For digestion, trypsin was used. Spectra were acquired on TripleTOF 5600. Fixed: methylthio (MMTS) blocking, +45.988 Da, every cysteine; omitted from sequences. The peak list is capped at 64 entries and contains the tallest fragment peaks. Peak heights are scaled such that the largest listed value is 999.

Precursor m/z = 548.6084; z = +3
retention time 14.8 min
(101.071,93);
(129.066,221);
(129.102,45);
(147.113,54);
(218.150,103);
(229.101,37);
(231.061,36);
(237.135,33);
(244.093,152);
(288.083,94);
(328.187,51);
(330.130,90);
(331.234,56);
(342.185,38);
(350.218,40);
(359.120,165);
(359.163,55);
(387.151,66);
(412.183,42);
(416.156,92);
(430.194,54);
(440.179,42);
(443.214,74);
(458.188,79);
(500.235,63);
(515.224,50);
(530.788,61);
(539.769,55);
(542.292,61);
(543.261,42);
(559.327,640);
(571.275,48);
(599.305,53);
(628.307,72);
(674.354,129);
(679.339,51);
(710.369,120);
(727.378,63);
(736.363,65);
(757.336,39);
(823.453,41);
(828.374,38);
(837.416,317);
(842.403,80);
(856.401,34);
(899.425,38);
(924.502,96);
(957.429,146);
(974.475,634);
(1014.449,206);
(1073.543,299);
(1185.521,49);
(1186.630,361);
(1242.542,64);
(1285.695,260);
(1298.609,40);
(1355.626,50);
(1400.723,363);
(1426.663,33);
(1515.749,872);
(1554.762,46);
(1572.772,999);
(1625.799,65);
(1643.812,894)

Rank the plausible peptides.
AGDDVLVHYDPMIAK, 99%

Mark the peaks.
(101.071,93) [a2];
(129.066,221) [b2];
(129.102,45) [y1-H2O];
(147.113,54) [y1];
(218.150,103) [y2];
(229.101,37) [internal PM];
(231.061,36) [internal DD];
(237.135,33) [internal VH];
(244.093,152) [b3];
(288.083,94) [internal GDD];
(328.187,51) [internal DVL];
(330.130,90) [internal DDV];
(331.234,56) [y3];
(342.185,38) [internal PMI];
(350.218,40) [internal LVH];
(359.120,165) [b4];
(359.163,55) [?];
(387.151,66) [internal GDDV];
(412.183,42) [?];
(416.156,92) [internal HYD];
(430.194,54) [a5];
(440.179,42) [b5-H2O];
(443.214,74) [internal DDVL];
(458.188,79) [b5];
(500.235,63) [?];
(515.224,50) [internal VHYD];
(530.788,61) [?];
(539.769,55) [?];
(542.292,61) [?];
(543.261,42) [?];
(559.327,640) [y5];
(571.275,48) [b6];
(599.305,53) [?];
(628.307,72) [?];
(674.354,129) [y6];
(679.339,51) [?];
(710.369,120) [?];
(727.378,63) [?];
(736.363,65) [?];
(757.336,39) [?];
(823.453,41) [?];
(828.374,38) [?];
(837.416,317) [y7];
(842.403,80) [?];
(856.401,34) [?];
(899.425,38) [?];
(924.502,96) [?];
(957.429,146) [?];
(974.475,634) [y8];
(1014.449,206) [?];
(1073.543,299) [y9];
(1185.521,49) [?];
(1186.630,361) [y10];
(1242.542,64) [?];
(1285.695,260) [y11];
(1298.609,40) [?];
(1355.626,50) [?];
(1400.723,363) [y12];
(1426.663,33) [b13];
(1515.749,872) [y13];
(1554.762,46) [y14-H2O];
(1572.772,999) [y14];
(1625.799,65) [?];
(1643.812,894) [prec]

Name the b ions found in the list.
b2, b3, b4, b5, b6 and b13.

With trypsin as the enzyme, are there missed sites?
No missed cleavages.